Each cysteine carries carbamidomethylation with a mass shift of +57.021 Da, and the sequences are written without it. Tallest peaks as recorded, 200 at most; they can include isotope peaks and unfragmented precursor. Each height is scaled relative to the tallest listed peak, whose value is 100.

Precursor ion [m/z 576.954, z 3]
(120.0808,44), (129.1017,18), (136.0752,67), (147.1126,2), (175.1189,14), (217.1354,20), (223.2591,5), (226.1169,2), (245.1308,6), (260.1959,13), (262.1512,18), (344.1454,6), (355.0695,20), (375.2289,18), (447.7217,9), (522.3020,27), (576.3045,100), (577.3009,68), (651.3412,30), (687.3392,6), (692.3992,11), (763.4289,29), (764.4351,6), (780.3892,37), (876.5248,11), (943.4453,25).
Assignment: MIVVDEVYEEFLSR
Estimated confidence: 99%
Runners-up: n/a
Molecular formula: C78H121N17O25S | Matched intensity: 52% | Bonds covered: 9 of 13 | Protein match: NAD+-dependent succinate semialdehyde dehydrogenase (sad-I, Q88K05) | Position in protein: 271-284 | Measured neutral mass: 1727.840 Da | Order not fixed by the main ion series: M1-I2, V3-E6
Fragment ions: immonium Y at 136.0752 | immonium F at 120.0808 | y6 at 780.3892 | y5 at 651.3412 | y4 at 522.3020 | y7 at 943.4453 | a2 at 217.1354 | y2 at 262.1512 | y3 at 375.2289 | y1 at 175.1189 | b2 at 245.1308 | b6 at 687.3392 | VDE internal at 344.1454

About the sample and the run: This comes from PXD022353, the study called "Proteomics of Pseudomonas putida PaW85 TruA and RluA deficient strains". The material is from Pseudomonas putida KT2440. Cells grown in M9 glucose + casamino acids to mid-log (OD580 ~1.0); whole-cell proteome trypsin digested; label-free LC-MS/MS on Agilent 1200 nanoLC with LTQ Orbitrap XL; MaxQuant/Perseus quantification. Sample conditions: strain: PaW85 (KT2440 isogenic); material: whole cells; genotype: rluA deletion; medium: M9 glucose + casamino acids; time: mid-log phase. The proteins underwent trypsin digestion. MS used: LTQ Orbitrap XL.